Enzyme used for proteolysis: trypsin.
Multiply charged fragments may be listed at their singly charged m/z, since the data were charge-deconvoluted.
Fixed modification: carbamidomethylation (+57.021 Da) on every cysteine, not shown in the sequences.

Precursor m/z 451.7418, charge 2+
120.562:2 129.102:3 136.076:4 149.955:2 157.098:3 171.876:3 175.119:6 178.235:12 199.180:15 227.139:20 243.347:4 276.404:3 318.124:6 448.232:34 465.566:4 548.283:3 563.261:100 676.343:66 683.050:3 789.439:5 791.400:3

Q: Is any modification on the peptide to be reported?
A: Reportable modification: yes; acetylation on the N-terminus.

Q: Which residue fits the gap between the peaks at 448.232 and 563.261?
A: With a residue mass of 115.027, aspartate (D) matches the gap of 115.029.

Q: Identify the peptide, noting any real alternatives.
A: (+42.01)-ALLDLCR, probability 99%

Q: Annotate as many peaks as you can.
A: {"175.119": "y1", "227.139": "b2", "318.124": "y2-17", "448.232": "y3", "563.261": "y4", "676.343": "y5"}

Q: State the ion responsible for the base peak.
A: The peak at m/z 563.261 is y4: the last 4 residues (DLCR), charge 1+.

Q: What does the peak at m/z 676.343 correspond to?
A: m/z 676.343 is identified as y5, representing the last 5 residues (LDLCR), charge 1+.

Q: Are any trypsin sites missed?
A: Zero.

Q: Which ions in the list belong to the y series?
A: y1, y3, y4 and y5.